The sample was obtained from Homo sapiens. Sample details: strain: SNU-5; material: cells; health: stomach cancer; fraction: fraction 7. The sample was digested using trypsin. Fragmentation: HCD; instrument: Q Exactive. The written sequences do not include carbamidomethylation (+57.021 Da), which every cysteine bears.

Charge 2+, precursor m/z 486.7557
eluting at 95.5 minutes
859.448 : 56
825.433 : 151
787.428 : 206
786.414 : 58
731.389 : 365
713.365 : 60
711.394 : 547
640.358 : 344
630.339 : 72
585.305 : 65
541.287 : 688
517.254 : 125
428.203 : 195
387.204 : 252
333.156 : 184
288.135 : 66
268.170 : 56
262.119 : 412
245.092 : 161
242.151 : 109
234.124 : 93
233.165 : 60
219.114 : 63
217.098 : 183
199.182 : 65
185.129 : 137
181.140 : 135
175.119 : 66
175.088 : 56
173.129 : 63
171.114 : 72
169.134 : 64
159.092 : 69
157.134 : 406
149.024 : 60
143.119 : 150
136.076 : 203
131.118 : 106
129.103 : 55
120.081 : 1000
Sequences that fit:
#1 FNAVLCSR[Label:13C(6)] (confidence 99%)
Modifications: a heavy SILAC label on R8
Error: +1.5 ppm
Backbone bonds with an ion: 7 of 7
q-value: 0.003
Taxon: Homo sapiens
Observed mass: 971.497 Da
Annotated peaks:
859.448 : 56 (?)
825.433 : 151 (y7)
787.428 : 206 (?)
786.414 : 58 (?)
731.389 : 365 (?)
713.365 : 60 (?)
711.394 : 547 (y6)
640.358 : 344 (y5)
630.339 : 72 (?)
585.305 : 65 (?)
541.287 : 688 (y4)
517.254 : 125 (?)
428.203 : 195 (y3)
387.204 : 252 (?)
333.156 : 184 (b3)
288.135 : 66 (?)
268.170 : 56 (y2)
262.119 : 412 (b2)
245.092 : 161 (b2-NH3)
242.151 : 109 (?)
234.124 : 93 (a2)
233.165 : 60 (?)
219.114 : 63 (?)
217.098 : 183 (?)
199.182 : 65 (?)
185.129 : 137 (?)
181.140 : 135 (y1)
175.119 : 66 (?)
175.088 : 56 (?)
173.129 : 63 (?)
171.114 : 72 (internal AV)
169.134 : 64 (?)
159.092 : 69 (?)
157.134 : 406 (?)
149.024 : 60 (?)
143.119 : 150 (internal AV-CO)
136.076 : 203 (?)
131.118 : 106 (?)
129.103 : 55 (?)
120.081 : 1000 (immonium F)